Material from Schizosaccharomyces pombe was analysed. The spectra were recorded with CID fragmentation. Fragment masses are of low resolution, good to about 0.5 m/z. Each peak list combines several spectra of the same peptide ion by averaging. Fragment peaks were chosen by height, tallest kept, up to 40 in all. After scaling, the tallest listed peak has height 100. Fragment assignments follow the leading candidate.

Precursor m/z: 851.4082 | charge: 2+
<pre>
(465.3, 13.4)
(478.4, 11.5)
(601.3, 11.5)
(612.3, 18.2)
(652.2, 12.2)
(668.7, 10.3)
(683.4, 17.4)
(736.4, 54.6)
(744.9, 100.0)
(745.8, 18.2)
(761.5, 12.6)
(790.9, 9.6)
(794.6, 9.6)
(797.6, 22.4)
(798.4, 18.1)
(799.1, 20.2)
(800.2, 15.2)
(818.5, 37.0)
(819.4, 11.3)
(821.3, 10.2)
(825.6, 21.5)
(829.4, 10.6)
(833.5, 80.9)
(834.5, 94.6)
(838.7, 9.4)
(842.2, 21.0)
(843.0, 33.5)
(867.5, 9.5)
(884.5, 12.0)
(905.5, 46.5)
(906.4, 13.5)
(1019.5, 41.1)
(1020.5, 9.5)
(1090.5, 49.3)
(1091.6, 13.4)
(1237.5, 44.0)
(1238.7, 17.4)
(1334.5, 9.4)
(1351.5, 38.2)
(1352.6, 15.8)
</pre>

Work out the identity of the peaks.
y4	478.4
y7	818.5
y8	905.5
y9	1019.5
y10	1090.5
y11	1237.5
y12	1351.5
y13^2	744.9
y14^2	794.6
b4	465.3
b5	612.3
b6	683.4
b7	797.6
b8	884.5
b8-NH3	867.5
y7 isotope	819.4
y8 isotope	906.4
y9 isotope	1020.5
y10 isotope	1091.6
y11 isotope	1238.7
y12 isotope	1352.6

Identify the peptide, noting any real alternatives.
- NVHNFANSPNEGVFR [99%]

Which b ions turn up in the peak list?
b4, b5, b6, b7 and b8.